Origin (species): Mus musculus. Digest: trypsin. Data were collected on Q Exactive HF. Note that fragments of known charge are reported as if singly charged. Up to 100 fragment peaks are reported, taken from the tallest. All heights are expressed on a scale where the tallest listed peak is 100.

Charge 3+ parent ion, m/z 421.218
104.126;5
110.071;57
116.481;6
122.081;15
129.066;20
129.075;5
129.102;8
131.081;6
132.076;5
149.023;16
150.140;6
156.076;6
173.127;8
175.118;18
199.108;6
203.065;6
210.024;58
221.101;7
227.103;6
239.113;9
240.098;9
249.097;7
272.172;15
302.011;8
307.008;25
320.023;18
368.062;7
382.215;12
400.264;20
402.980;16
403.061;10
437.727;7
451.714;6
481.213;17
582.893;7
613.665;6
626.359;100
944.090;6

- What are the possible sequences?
  1) QQNQHPEKPR (99%)

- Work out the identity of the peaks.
  y1	175.118
y2	272.172
y3	400.264
y5	626.359
y6²⁺	382.215
y7-NH3²⁺	437.727
b2-H2O	239.113
b2-NH3	240.098
b4-H2O	481.213
internal PE-CO	199.108
internal PE	227.103
Imm-H	110.071

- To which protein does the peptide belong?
  Pericentriolar material 1 protein (Pcm1, Q9R0L6), residues 1082 to 1091.

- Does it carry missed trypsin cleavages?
  Count: 0.